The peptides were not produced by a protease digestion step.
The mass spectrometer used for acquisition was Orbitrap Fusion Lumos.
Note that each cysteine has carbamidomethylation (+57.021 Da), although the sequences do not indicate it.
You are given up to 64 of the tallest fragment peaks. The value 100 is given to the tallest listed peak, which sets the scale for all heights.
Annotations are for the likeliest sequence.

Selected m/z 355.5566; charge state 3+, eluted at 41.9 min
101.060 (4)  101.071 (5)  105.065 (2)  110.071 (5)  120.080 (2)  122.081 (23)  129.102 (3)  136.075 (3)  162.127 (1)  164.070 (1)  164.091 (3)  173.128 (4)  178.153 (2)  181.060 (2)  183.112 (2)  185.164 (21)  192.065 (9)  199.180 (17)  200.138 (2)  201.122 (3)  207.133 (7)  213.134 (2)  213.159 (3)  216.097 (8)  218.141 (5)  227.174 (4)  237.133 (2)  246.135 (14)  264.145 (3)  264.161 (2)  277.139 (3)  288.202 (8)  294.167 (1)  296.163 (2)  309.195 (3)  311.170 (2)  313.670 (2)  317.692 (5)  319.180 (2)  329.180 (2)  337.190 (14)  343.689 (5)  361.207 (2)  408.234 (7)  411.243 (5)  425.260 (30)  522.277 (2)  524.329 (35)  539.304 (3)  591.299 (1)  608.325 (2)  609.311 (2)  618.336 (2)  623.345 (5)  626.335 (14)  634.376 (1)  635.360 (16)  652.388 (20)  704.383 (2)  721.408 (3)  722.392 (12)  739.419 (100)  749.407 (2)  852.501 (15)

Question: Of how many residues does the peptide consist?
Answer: It has 9 residues.

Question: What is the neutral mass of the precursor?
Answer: 1063.648 Da. Working: subtract the proton mass 1.00728 from the m/z, then multiply by 3.

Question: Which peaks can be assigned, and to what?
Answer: 288.202 is y2, 425.260 is y3, 213.134 is y3^2, 524.329 is y4, 652.388 is y5, 739.419 is y6, 852.501 is y7, 213.159 is b2, 408.234 is y3-NH3, 635.360 is y5-NH3, 721.408 is y6-H2O, 722.392 is y6-NH3, 361.207 is y6-H2O^2, 185.164 is a2, 173.128 is int. LS-CO, 183.112 is int. LS-H2O, 199.180 is int. LL-CO, 201.122 is int. LS, 216.097 is int. SQ, 227.174 is int. LL, 237.133 is int. VH, 294.167 is int. HR, 311.170 is int. LSQ-H2O, 329.180 is int. LSQ, 101.071 is Imm-Q, 110.071 is Imm-H

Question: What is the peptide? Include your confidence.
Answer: VLLSQVHRL, confident

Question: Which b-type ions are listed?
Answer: b2.

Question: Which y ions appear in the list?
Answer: y2, y3, y4, y5, y6 and y7.